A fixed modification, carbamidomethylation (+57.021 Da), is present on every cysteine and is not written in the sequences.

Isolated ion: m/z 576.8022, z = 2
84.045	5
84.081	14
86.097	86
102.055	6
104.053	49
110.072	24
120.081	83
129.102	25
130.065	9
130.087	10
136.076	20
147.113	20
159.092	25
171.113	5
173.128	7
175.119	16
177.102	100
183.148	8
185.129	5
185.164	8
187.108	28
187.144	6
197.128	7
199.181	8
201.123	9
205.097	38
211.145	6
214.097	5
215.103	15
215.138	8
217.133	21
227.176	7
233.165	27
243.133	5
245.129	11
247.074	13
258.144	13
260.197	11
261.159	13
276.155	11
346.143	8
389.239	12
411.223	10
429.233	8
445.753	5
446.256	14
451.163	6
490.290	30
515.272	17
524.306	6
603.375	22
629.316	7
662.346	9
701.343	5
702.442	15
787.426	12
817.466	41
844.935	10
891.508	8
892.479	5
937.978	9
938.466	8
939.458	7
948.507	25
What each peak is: y1+ (147.113); y2+ (276.155); y3+ (389.239); y4+ (490.290); y5+ (603.375); y6+ (702.442); y7+ (817.466); y8+ (948.507); b2+ (205.097); b4+ (451.163); y1-H2O+ (129.102); y1-NH3+ (130.087); y2-H2O+ (258.144); a2+ (177.102); internal DV-CO (187.108); internal IT-CO (187.144); internal IT-H2O (197.128); internal DV (215.103); internal IT (215.138); internal IE (243.133); internal MD (247.074); internal MDV (346.143); internal DVIT (429.233); immonium E-H2O (84.045); immonium K-NH3 (84.081); immonium L/I (86.097); immonium E (102.055); immonium M (104.053); immonium F (120.081)
Candidate: GFMDVITIEK [very strong]
Mods: none; Molecular formula: C52H85N11O16S; Matched intensity: 65%; Bonds covered: 8 of 9; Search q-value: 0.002; Residues whose order the peaks leave open: G1-F2

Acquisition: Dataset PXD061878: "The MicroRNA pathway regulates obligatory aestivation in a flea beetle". The material is from Psylliodes chrysocephalus. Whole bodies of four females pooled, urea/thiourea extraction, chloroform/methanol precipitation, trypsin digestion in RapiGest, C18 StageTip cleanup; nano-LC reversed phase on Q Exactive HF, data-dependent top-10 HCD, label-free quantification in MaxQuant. Recorded for this sample: material: whole body, adult females (pool of 4). Proteolysis was carried out with trypsin. The spectra were recorded with HCD fragmentation.